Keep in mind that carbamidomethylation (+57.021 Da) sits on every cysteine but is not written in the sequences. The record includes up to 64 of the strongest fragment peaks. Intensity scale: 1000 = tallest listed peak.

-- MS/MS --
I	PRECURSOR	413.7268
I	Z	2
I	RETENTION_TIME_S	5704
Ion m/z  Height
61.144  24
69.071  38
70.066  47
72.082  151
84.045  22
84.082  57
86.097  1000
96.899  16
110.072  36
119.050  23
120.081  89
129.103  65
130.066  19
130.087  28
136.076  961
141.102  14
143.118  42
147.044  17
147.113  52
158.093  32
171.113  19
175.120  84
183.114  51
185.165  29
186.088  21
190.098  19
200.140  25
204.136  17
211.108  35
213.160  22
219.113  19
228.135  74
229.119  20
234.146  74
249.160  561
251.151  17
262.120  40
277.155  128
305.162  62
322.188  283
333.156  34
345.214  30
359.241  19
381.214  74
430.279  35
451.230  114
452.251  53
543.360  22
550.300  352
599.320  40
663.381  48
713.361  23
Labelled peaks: y(1)+ = 147.113, y(2)+ = 234.146, y(3)+ = 381.214, y(4)+ = 452.251, y(5)+ = 599.320, y(6)+ = 713.361, b(2)+ = 228.135, y(1)-H2O+ = 129.103, y(1)-NH3+ = 130.087, b(2)-NH3+ = 211.108, a(2)+ = 200.140, internal NFA = 333.156, imm K-NH3 = 84.082, imm L/I = 86.097, imm F = 120.081
Peptide: INFAFSK
Match confidence: very high, 99%
Other candidates: none found
Mass error: +0.7 ppm
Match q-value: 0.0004
From protein: Protein-glucosylgalactosylhydroxylysine glucosidase (Pgghg, Q8BP56)
Precursor neutral mass: 825.439 Da

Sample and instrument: Species of origin: Mus musculus. Sample details: material: primary hepatocytes; genotype: liver-specific Cluh knockout. The digestion used trypsin. Mass spectrometer Q Exactive, fragmentation HCD.